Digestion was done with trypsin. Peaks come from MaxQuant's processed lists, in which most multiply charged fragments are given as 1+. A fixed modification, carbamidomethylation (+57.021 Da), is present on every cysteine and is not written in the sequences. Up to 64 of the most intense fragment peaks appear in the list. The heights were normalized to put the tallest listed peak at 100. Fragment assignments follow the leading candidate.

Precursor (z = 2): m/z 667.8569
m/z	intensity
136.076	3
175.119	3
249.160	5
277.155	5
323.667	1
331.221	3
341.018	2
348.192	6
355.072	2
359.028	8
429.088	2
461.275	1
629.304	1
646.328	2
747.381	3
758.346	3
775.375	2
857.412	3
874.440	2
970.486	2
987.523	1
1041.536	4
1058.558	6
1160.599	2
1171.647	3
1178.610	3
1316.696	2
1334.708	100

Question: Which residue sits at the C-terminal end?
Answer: It is arginine (R).

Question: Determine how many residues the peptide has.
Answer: It has 11 residues.

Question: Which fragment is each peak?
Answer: 136.076 Y immonium; 175.119 y1; 249.160 a2; 277.155 b2; 323.667 y5 2+; 331.221 y2; 348.192 b3; 461.275 b4; 629.304 y5-NH3; 646.328 y5; 758.346 y6-NH3; 775.375 y6; 857.412 y7-NH3; 874.440 y7; 987.523 y8; 1041.536 y9-NH3; 1058.558 y9; 1160.599 b10; 1171.647 y10; 1334.708 p

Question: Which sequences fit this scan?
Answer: YLALVEGEERR
Reliability: 99%
Lower-ranked matches: -

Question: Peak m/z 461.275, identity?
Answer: That's b4 at m/z 461.275, in other words the first 4 residues (YLAL), charge 1+.

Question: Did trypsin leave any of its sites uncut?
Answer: Missed cleavage count: 1; located after R10.

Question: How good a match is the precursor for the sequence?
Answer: theoretical_mz=667.8568; error=+0.2 ppm.